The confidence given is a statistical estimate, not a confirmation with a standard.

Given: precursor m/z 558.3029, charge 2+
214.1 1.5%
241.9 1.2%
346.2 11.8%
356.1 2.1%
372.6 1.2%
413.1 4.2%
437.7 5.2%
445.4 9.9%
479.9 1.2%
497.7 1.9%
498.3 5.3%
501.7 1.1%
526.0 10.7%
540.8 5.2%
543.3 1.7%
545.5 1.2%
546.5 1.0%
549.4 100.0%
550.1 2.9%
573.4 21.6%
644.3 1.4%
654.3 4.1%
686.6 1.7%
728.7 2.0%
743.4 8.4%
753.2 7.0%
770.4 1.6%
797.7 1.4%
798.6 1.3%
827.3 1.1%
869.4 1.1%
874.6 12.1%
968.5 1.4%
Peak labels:
- 346.2: y3
- 356.1: b3-NH3
- 413.1: b4-NH3
- 437.7: y8^2
- 445.4: y4
- 549.4: prec-H2O^2
- 573.4: y5
- 654.3: b6-NH3
- 743.4: y7
- 874.6: y8
Top candidate: QIMGIQVGNR (0.99)
Mods: none
Molecular formula: C46H82N16O14S
Error: -0.4 ppm
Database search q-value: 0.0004
Order taken from the database: Q1-I2, G4-I5, G8-R10

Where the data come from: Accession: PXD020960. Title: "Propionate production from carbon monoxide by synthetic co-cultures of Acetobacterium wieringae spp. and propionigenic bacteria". Species listed for the study: Acetobacterium wieringae and Anaerotignum neopropionicum DSM 3847. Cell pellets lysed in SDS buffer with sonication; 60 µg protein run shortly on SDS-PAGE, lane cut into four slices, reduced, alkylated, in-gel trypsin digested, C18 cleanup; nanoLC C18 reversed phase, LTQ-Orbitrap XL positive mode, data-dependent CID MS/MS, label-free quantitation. Experimental condition: strain: Acetobacterium wieringae strain JM + Anaerotignum neopropionicum DSM 3847; material: cell pellet; treatment: carbon monoxide with 20 mM acetate; medium: basal medium with 1 mM formate, 0.1 g/L yeast extract, 20 mM acetate, CO/N2/CO2 (50:30:20) headspace; time: day 15; extract: SDS lysate, in-gel trypsin digest; fraction: gel slice 2. Digestion was done with trypsin. Note that fragmentation was by CID. Low-resolution MS/MS; allow 0.5 m/z on fragment masses.